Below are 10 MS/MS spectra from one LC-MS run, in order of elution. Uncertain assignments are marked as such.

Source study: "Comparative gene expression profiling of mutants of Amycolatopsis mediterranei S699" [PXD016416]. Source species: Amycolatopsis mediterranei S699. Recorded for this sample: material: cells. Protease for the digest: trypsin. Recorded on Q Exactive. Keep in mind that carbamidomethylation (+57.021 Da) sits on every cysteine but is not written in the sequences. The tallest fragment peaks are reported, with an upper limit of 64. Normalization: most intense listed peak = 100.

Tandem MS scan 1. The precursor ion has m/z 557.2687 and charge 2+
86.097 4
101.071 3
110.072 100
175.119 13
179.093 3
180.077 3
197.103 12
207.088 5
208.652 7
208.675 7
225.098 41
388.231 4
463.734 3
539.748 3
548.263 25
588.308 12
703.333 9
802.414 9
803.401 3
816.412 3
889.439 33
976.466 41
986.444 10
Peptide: not identified
Neutral mass: 1112.523 Da

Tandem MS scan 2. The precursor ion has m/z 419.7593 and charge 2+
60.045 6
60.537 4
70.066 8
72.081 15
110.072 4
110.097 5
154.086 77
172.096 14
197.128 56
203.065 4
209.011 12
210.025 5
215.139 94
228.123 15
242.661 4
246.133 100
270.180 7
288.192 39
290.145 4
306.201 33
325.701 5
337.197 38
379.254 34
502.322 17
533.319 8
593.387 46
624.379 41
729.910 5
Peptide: no reliable match
Neutral mass: 837.504 Da

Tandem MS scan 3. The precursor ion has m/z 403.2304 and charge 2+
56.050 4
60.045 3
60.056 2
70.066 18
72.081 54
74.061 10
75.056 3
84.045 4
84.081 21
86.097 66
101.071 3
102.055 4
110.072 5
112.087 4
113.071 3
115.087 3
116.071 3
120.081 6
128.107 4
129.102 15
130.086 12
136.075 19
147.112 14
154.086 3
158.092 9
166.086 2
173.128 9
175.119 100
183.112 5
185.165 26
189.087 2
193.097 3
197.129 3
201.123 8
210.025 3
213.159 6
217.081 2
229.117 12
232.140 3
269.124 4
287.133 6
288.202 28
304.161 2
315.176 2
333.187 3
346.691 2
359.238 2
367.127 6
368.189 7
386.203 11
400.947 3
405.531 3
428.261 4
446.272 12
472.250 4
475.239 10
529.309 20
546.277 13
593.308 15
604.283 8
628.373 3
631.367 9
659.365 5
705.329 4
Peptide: LVM(+15.99)SALR, 80% or something else, 20%
Neutral mass: 804.446 Da
Peak labels:
60.05,immonium S
72.08,immonium V
86.10,immonium L/I
112.09,immonium R-NH3
158.09,y1-NH3+
175.12,y1+
185.17,a2+
213.16,b2+
288.20,y2+
346.69,y6++
359.24,y3+
428.26,y4-H2O+
446.27,y4+
529.31,y5-CH4SO+
593.31,y5+
628.37,y6-CH4SO+

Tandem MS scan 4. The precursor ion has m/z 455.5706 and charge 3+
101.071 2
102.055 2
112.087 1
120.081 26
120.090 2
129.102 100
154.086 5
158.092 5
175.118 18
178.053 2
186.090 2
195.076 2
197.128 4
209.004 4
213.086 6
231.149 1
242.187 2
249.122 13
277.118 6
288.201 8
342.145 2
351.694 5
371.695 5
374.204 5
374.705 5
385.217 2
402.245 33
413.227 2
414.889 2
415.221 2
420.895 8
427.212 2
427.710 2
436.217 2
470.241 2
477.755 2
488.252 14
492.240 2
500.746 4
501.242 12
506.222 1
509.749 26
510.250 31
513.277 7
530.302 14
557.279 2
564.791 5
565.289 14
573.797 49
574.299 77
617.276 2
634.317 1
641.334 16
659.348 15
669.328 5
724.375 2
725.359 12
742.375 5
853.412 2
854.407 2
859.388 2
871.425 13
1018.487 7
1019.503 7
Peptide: none found
Neutral mass: 1363.690 Da

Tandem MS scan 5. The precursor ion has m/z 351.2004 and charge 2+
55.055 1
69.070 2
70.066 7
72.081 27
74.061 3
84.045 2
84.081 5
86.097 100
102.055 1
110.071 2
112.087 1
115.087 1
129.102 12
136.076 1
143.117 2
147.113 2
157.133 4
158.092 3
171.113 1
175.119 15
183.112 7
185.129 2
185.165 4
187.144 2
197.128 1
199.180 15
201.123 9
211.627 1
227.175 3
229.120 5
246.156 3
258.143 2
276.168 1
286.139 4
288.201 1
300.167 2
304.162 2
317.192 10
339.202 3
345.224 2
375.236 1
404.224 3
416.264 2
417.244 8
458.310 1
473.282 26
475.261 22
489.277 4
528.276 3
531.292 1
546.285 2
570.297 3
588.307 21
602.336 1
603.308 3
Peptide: LDGVAAR, 95%
Calculated mass: 700.3868 Da; Matched intensity: 63%; Neutral mass: 700.386 Da
Peak labels:
72.08,immonium V
86.10,immonium L/I
112.09,immonium R-NH3
143.12,VA-CO internal
158.09,y1-NH3+
171.11,VA internal
175.12,y1+
201.12,a2+
229.12,b2+
246.16,y2+
258.14,a3+
286.14,b3+
300.17,y3-NH3+
317.19,y3+
416.26,y4+
473.28,y5+
570.30,y6-H2O+
588.31,y6+

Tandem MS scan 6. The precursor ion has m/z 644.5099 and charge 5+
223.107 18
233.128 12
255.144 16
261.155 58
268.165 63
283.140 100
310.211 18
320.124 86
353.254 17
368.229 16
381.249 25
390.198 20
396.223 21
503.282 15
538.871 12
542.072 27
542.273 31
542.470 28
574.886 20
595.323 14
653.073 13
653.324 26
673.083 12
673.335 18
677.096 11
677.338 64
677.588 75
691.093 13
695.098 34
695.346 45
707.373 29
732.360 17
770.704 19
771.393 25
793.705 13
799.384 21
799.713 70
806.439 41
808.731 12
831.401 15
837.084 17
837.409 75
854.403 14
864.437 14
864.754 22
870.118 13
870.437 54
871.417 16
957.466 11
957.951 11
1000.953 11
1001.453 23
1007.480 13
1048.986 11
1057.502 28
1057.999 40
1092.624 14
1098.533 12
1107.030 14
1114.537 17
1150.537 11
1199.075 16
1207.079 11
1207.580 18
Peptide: no peptide assigned
Neutral mass: 3217.513 Da

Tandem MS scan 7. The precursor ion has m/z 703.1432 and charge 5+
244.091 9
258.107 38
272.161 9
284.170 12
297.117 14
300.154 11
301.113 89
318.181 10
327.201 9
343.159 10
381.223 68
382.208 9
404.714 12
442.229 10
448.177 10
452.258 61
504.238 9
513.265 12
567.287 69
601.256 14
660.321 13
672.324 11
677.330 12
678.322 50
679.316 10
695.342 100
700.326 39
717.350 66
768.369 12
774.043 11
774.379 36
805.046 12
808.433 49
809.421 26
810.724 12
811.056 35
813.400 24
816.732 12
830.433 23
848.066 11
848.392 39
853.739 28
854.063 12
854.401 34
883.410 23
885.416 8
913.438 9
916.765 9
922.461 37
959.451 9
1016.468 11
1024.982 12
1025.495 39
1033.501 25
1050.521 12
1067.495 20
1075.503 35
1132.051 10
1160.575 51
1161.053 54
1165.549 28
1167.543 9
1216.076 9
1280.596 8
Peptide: unassigned
Neutral mass: 3510.680 Da

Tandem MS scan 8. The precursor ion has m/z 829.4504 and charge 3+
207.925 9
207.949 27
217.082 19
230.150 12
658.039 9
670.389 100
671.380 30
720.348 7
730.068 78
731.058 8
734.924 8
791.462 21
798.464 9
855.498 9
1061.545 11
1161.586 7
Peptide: not identified
Neutral mass: 2485.329 Da

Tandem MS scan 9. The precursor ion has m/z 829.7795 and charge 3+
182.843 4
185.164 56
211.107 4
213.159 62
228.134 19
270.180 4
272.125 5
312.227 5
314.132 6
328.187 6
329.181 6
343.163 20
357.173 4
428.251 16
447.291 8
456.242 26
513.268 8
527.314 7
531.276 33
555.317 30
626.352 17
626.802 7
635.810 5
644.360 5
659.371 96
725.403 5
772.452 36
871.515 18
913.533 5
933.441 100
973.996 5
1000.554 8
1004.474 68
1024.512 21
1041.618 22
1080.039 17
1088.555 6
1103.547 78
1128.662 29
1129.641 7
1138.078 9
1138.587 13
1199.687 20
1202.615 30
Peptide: unidentified
Neutral mass: 2486.317 Da

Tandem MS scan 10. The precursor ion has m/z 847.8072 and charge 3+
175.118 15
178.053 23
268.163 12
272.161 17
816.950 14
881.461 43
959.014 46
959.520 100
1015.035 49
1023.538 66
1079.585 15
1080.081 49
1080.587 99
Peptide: no reliable match
Neutral mass: 2540.400 Da